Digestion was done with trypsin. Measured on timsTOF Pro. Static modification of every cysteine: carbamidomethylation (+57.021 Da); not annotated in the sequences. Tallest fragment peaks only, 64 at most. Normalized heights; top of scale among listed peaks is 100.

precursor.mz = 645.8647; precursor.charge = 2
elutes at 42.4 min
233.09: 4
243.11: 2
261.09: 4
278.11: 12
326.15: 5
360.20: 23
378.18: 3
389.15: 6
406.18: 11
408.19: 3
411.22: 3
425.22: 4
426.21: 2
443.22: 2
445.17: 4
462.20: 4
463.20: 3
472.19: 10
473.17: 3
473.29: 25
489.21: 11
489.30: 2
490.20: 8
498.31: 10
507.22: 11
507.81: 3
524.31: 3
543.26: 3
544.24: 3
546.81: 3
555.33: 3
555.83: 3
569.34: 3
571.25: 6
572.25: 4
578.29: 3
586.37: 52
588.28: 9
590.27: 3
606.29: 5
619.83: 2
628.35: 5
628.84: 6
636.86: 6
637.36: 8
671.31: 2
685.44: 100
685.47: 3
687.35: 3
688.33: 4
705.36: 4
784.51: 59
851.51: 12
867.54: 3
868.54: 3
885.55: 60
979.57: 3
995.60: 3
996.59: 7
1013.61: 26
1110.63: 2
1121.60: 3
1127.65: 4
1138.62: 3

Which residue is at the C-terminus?
Arginine, written R.

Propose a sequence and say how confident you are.
YNQTVVLLGQR
Match confidence: 0.99

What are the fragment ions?
243.11 -> int(NQ), 261.09 -> b2-NH3+, 278.11 -> b2+, 360.20 -> y3+, 378.18 -> a3+, 389.15 -> b3-NH3+, 406.18 -> b3+, 443.22 -> int(NQTV), 473.29 -> y4+, 489.21 -> b4-H2O+, 490.20 -> b4-NH3+, 498.31 -> y9-H2O++, 507.22 -> b4+, 555.33 -> y10-H2O++, 555.83 -> y10-H2O++ iso1, 569.34 -> y5-NH3+, 578.29 -> a5+, 586.37 -> y5+, 588.28 -> b5-H2O+, 606.29 -> b5+, 636.86 -> precursor-H2O++, 637.36 -> precursor-NH3++, 685.44 -> y6+, 687.35 -> b6-H2O+, 688.33 -> b6-NH3+, 705.36 -> b6+, 784.51 -> y7+, 867.54 -> y8-H2O+, 868.54 -> y8-H2O+ iso1, 885.55 -> y8+, 995.60 -> y9-H2O+, 996.59 -> y9-NH3+, 1013.61 -> y9+, 1110.63 -> y10-NH3+, 1127.65 -> y10+

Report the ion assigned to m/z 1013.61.
Ion: y9+. m/z: 1013.61. Corresponds to the last 9 residues (QTVVLLGQR), charge 1+.

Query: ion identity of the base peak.
m/z 685.44 is assigned as y6+, that is, the last 6 residues (VLLGQR), charge 1+.